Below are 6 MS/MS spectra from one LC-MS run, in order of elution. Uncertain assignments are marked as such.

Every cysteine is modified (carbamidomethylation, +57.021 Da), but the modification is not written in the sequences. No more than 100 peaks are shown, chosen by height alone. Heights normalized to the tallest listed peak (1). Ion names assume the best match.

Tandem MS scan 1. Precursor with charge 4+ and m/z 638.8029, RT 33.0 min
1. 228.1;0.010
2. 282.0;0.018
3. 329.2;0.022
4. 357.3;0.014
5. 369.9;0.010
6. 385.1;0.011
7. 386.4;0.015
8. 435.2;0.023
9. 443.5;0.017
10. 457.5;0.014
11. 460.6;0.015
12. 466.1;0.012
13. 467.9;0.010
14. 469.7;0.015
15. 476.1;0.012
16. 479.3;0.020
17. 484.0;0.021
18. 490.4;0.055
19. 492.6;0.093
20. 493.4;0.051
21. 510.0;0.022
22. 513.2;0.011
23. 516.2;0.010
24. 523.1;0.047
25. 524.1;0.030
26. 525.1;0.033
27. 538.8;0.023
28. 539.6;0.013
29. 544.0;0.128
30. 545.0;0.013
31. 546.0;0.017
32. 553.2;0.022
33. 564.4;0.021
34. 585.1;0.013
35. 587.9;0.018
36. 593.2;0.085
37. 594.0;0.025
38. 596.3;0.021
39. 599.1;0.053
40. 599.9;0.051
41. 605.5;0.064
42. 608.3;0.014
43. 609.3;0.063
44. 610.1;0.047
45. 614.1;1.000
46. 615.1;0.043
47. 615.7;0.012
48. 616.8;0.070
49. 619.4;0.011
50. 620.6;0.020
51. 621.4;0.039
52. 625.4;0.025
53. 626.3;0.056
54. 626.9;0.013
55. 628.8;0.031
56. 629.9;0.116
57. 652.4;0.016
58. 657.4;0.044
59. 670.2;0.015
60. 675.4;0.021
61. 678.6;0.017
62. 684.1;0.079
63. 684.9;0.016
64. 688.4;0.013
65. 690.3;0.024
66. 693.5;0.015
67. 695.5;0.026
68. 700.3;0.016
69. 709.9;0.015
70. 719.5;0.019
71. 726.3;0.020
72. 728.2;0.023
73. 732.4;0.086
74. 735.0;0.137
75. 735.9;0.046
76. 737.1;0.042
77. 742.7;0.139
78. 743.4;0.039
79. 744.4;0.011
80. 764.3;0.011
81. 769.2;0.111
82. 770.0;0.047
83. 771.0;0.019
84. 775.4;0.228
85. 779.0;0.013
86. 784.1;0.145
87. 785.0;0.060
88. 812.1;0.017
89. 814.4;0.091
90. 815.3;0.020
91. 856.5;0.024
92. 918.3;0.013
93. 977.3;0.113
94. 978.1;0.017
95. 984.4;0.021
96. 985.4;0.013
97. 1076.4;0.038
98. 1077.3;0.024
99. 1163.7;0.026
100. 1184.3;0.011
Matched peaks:
mz,ion
784.1,y13^2
657.4,b6
492.6,b9^2
544.0,y9-98^2
742.7,y20-98^3
769.2,y20-18^3
629.9,b18-98^3
593.2,y10-98^2 or y9^2
732.4,b14^2 or y19^3
735.0,y13-98^2 or y12^2
614.1,precursor-98^4
Peptide: VQEQGDQKAPDAVPS[+79.9663]RPTT[+79.9663]PLR with an M+2 precursor
How sure: 65%
Not ruled out: VQEQGDQKAPDAVPS[+79.9663]RPT[+79.9663]TPLR with an M+2 precursor 10%; none of these 25%
Too few site-determining ions to place the modification firmly.

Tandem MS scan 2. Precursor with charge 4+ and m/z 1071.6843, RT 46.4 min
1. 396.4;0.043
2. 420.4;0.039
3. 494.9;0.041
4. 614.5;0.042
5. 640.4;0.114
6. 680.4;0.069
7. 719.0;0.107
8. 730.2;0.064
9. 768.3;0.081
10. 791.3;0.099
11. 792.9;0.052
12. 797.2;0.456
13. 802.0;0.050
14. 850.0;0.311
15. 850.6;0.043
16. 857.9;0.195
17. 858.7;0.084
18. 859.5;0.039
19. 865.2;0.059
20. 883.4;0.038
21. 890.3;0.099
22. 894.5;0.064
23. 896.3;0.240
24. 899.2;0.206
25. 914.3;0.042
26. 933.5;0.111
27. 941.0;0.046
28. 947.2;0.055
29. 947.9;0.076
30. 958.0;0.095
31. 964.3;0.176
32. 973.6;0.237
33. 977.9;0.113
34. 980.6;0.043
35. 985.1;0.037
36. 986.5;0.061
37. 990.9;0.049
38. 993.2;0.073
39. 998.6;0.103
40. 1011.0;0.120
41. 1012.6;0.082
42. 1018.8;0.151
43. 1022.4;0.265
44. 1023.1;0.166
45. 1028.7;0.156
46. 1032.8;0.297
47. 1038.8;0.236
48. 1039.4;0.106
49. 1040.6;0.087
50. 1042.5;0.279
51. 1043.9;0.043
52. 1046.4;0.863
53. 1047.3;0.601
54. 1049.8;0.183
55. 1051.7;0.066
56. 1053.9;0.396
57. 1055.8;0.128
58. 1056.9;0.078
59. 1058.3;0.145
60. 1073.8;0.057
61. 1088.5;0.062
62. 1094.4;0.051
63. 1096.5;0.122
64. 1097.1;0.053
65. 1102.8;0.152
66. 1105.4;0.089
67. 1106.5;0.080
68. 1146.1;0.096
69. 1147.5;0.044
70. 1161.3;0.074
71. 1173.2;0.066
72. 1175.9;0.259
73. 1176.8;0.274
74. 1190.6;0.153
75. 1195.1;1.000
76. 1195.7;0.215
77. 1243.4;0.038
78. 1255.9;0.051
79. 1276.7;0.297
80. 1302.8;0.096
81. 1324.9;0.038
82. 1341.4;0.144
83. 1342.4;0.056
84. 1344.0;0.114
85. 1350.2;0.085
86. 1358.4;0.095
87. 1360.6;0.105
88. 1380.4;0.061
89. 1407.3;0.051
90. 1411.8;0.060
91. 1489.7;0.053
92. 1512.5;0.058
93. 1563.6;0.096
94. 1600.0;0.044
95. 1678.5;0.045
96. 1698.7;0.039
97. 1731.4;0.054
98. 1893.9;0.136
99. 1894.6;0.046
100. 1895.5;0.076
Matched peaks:
mz,ion
640.4,y6
890.3,y8
1563.6,y14
883.4,y16^2
1046.4,y19^2
1102.8,y20^2
1195.1,y22^2
797.2,y22^3
1276.7,y23^2
420.4,b8^2
680.4,b12^2
802.0,b14^2
1731.4,b15
1894.6,b16
1360.6,b24^2
899.2,b16-98^2
990.9,b18-98^2
1600.0,b29-98^2
1341.4,y24^2 or b12-18
Peptide: HPFAPTSTAS[+79.9663]S[+79.9663]DNEEYPSLPDNSDSTMKEPSYSFSSGR with an M+1 precursor
How sure: 20%
Not ruled out: HPFAPT[+79.9663]S[+79.9663]TASSDNEEYPSLPDNSDSTMKEPSYSFSSGR with an M+1 precursor 10%; HPFAPTS[+79.9663]T[+79.9663]ASSDNEEYPSLPDNSDSTMKEPSYSFSSGR with an M+1 precursor 10%; HPFAPTS[+79.9663]TAS[+79.9663]SDNEEYPSLPDNSDSTMKEPSYSFSSGR with an M+1 precursor 10%; none of these 50%
Too few site-determining ions to place the modification firmly.

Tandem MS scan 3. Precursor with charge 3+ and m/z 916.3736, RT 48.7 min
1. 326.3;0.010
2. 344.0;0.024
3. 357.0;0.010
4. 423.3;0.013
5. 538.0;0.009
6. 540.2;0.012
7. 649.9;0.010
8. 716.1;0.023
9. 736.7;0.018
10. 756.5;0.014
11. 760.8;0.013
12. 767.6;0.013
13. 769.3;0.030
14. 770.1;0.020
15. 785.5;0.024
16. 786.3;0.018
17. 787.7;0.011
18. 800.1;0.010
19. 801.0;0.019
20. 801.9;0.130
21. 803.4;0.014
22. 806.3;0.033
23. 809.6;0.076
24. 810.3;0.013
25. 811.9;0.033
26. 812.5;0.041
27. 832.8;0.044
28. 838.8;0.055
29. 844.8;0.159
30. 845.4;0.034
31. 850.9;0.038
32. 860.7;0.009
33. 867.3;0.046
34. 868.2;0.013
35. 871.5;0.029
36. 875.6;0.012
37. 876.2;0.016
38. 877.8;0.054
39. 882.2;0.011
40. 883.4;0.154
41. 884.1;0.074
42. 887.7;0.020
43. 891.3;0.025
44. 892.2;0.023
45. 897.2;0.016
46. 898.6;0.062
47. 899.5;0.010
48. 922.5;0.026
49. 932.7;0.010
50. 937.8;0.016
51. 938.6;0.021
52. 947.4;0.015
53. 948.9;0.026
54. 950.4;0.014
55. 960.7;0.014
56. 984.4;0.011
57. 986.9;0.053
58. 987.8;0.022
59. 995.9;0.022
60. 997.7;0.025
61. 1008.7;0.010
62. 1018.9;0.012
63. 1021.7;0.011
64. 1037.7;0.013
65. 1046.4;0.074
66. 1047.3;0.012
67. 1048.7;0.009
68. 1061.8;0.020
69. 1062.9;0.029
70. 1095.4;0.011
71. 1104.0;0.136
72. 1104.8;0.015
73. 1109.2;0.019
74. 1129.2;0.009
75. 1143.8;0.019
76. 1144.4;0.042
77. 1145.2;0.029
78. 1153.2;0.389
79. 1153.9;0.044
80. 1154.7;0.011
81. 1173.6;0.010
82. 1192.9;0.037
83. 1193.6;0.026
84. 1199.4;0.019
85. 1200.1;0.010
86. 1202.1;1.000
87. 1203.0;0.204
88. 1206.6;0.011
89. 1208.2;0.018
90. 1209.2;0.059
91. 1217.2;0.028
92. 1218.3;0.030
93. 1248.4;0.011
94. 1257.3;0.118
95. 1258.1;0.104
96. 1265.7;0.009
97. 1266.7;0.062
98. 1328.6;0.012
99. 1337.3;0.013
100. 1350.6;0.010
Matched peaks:
mz,ion
809.6,y13^2
995.9,y16^2
1046.4,y17^2
1104.0,y18^2
1202.1,y20^2
801.9,y20^3
1266.7,y21^2
844.8,y21^3
785.5,b14^2
1257.3,y21-18^2
1153.2,y20-98^2 or y19^2
883.4,precursor-98^3
Peptide: TLEPVDTEEDS[+79.9663]DASDEDS[+79.9663]LHLLR with an M+1 precursor
How sure: 30%
Not ruled out: TLEPVDTEEDSDAS[+79.9663]DEDS[+79.9663]LHLLR with an M+1 precursor 30%; TLEPVDTEEDS[+79.9663]DAS[+79.9663]DEDSLHLLR with an M+1 precursor 20%; none of these 20%
Too few site-determining ions to place the modification firmly.

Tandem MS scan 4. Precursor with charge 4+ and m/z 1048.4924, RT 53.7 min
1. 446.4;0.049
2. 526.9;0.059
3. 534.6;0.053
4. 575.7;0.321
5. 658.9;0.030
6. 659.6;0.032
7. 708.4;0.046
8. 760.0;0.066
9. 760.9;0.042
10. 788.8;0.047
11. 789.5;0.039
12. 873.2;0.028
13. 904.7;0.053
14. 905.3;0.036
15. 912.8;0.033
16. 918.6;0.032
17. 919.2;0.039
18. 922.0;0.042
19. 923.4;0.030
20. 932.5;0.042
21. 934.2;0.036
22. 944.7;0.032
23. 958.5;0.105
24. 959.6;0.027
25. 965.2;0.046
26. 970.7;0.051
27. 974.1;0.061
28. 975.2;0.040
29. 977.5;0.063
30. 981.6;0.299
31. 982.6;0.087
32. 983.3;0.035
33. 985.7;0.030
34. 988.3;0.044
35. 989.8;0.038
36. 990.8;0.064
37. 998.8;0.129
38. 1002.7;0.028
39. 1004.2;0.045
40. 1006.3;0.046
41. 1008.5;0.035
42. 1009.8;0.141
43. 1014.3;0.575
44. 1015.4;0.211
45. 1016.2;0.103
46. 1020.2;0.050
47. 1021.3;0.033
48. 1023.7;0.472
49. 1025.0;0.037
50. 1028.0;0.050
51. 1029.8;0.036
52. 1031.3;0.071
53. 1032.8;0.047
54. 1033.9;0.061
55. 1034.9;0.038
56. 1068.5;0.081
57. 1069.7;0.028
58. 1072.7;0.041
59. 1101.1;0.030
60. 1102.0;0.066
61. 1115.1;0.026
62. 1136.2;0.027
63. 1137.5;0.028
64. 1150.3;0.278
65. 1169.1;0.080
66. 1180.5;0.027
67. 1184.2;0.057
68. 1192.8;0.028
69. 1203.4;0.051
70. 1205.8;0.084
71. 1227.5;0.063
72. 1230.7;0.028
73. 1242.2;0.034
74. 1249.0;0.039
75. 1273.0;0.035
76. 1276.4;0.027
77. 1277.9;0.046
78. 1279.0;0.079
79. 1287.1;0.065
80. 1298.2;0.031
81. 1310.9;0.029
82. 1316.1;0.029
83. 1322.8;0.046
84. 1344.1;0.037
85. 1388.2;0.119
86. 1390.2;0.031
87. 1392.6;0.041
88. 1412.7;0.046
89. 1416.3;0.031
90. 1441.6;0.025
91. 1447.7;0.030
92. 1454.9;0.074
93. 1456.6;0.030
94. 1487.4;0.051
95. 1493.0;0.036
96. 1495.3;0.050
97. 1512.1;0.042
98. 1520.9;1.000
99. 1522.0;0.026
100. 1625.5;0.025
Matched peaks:
mz,ion
575.7,y5
1279.0,y12
1388.2,y27^2
1205.8,y24-98^2
1014.3,b31-98^3
Peptide: GVHKEGS[+79.9663]LGDELLPLGYAEPEPQEGASAGAPS[+79.9663]PTLELASR with an M+1 precursor
How sure: 65%
Not ruled out: GVHKEGSLGDELLPLGY[+79.9663]AEPEPQEGASAGAPS[+79.9663]PTLELASR with an M+1 precursor 10%; GVHKEGS[+79.9663]LGDELLPLGYAEPEPQEGASAGAPSPTLELAS[+79.9663]R with an M+1 precursor 5%; none of these 20%
Too few site-determining ions to place the modification firmly.

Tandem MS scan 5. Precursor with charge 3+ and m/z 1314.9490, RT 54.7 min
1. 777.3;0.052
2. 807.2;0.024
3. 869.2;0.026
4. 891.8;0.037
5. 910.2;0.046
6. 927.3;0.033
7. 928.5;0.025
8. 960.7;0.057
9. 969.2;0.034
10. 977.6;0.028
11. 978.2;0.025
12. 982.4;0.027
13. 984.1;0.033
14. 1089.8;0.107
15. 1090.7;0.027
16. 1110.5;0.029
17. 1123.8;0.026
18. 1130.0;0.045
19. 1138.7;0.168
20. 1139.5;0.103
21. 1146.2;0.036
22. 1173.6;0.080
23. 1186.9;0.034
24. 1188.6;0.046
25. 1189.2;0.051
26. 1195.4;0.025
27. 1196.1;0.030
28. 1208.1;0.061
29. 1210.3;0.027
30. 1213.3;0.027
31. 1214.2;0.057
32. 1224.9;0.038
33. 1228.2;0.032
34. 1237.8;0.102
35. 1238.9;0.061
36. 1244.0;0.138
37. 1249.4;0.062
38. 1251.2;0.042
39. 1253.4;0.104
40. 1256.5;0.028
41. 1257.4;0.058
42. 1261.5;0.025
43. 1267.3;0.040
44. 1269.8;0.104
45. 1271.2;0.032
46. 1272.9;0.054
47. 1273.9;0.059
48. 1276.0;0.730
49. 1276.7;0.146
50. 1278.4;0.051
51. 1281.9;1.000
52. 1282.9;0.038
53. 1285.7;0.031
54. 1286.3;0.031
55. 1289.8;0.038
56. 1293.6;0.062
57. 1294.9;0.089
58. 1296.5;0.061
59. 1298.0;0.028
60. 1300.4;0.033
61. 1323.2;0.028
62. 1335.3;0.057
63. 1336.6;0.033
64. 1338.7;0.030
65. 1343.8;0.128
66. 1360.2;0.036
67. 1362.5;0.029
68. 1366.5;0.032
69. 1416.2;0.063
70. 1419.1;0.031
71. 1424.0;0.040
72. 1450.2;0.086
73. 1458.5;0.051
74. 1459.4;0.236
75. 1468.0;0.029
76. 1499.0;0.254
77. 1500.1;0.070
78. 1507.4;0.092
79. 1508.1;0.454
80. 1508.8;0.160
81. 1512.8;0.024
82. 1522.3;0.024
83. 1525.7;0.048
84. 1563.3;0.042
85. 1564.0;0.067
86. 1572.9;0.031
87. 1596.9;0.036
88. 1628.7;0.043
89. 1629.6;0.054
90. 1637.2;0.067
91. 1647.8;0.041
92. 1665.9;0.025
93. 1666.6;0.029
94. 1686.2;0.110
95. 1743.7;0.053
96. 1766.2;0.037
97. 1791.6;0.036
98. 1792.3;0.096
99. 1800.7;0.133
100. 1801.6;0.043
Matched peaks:
mz,ion
977.6,y8
1138.7,y20^2
1343.8,y24^2
1459.4,y26^2
1508.1,y27^2
1686.2,y30^2
1792.3,y32^2
1276.7,y35^3
1256.5,b12
1666.6,b16
1173.6,y10-98
1450.2,y26-18^2
1269.8,b25-18^2
1800.7,b34-98^2
1089.8,y20-98^2 or y19^2
1294.9,y24-98^2 or y23^2
1281.9,precursor-98^3
Peptide: DGEGPDN[+0.9840]LEPACPLSLPLQGNHTAADMYLSPLRS[+79.9663]PK with an M+1 precursor
How sure: 25%
Not ruled out: DGEGPDNLEPACPLSLPLQGNHTAADMYLSPLRS[+79.9663]PK with an M+2 precursor 25%; DGEGPDNLEPACPLSLPLQGN[+0.9840]HTAADMYLSPLRS[+79.9663]PK with an M+1 precursor 15%; DGEGPDNLEPACPLSLPLQ[+0.9840]GNHTAADMYLSPLRS[+79.9663]PK with an M+1 precursor 15%; none of these 20%
A deamidated peptide is hard to tell from a heavier isotope of the unmodified one.

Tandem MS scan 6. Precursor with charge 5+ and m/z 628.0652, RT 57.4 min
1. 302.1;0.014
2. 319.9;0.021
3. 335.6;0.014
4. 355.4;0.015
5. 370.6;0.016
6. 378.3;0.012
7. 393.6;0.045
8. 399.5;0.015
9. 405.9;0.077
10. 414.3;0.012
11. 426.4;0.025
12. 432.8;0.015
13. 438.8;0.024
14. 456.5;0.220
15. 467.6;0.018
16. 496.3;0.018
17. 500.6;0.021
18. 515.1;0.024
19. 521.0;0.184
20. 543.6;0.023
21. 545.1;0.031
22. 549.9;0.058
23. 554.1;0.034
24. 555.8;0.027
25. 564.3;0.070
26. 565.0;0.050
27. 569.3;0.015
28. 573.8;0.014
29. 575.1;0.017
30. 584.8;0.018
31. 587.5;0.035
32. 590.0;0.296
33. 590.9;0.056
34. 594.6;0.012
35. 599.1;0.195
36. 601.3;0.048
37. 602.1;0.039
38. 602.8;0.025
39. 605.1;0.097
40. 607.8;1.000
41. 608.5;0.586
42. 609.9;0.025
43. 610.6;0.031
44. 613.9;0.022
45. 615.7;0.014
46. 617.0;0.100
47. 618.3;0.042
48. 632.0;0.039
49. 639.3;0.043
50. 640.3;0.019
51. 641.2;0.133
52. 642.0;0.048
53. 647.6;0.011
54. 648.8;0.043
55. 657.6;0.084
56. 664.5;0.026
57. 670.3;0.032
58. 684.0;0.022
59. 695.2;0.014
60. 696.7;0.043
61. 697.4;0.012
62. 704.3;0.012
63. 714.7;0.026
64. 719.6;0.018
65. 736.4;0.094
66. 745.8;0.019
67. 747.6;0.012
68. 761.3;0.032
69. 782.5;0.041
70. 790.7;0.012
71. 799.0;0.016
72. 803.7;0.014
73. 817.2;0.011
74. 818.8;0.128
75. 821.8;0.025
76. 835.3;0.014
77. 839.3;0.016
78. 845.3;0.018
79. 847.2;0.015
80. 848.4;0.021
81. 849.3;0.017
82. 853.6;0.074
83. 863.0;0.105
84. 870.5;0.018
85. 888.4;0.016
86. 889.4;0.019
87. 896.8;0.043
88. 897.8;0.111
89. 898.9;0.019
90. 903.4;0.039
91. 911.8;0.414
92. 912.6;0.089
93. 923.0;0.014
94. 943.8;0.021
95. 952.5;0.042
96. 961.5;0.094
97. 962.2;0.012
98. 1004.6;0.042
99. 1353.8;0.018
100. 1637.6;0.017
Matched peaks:
mz,ion
319.9,y5^2
405.9,y7^2
456.5,y8^2
521.0,y9^2
564.3,y10^2
607.8,y11^2
657.6,y12^2
605.1,b9^2
761.3,b12^2
818.8,b13^2
911.8,b14^2
961.5,b15^2
555.8,b9-98^2
863.0,b14-98^2
952.5,b15-18^2
608.5,precursor-98^5
Peptide: DQDS[+79.9663]S[+79.9663]DDERALEDWVSSETTALPRPR with an M+1 precursor
How sure: 98%
Residues the ladder does not order: D1-R9, A10-E12, T20-A21, L22-R26

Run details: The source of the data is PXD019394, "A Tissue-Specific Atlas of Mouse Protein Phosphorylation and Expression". organism=Mus musculus. The sample: run type: fraction series; material: testis; extract: phosphopeptides, SCX-IMAC enrichment; fraction: 8. Proteolysis was carried out with trypsin. Instrument: LTQ Orbitrap; fragmentation: CID. Fragment masses are of low resolution, good to about 0.5 m/z.